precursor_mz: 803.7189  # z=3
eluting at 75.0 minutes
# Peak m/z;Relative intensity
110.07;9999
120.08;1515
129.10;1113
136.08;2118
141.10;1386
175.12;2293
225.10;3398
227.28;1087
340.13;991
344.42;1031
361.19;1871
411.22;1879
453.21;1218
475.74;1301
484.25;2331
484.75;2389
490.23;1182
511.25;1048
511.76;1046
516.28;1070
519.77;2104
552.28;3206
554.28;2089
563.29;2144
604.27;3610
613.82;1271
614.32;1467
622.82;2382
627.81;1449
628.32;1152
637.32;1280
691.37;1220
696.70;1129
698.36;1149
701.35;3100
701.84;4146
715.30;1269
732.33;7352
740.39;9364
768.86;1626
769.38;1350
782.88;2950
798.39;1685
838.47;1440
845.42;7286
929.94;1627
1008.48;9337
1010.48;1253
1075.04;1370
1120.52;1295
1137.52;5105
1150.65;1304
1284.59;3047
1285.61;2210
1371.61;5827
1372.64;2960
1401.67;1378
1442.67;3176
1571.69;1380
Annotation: 175.12 -> y1 +R, 361.19 -> y3 +GE, 490.23 -> y4 +E, 604.27 -> y5 +N, 732.33 -> y6 +Q, 845.42 -> y7 +L, 1008.48 -> y8 +Y, 1137.52 -> y9 +E, 1284.59 -> y10 +F, 1371.61 -> y11 +S, 1442.67 -> y12 +A, 1571.69 -> y13 +E, 225.10 -> b2 +HS, 340.13 -> b3 +D, 453.21 -> b4 +L, 552.28 -> b5 +V, 484.25 -> b8^2+ +TK[+57.0215]E, 519.77 -> b9^2+ +A, 563.29 -> b10^2+ +S, 1401.67 -> b12 +FE, 701.35 -> b12^2+, 782.88 -> b13^2+ +Y, 715.30 -> y6-17, 411.22 -> b7-17^2+, 475.74 -> b8-17^2+, 511.25 -> b9-17^2+, 554.28 -> b10-18^2+, 627.81 -> b11-18^2+, 110.07 -> immonium H, 120.08 -> immonium F, 136.08 -> immonium Y, 484.75 -> b8^2+ M+1, 701.84 -> b12^2+ M+1
Hits:
1. HSDLVTK[+57.0215]EASFEYLQNEGER (confidence 40%)
2. HSDLVTKE[+57.0215]ASFEYLQNEGER (confidence 35%)
Observed mass: 2408.135 Da

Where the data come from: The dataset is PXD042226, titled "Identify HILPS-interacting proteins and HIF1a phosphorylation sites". This sample is of Homo sapiens origin. Experimental condition: material: RNA pull-down eluate; treatment: bait: biotinylated antisense HILPS RNA (control). The peptides come from proteins digested with trypsin. MS2 spectra: HCD, acquired on Q Exactive.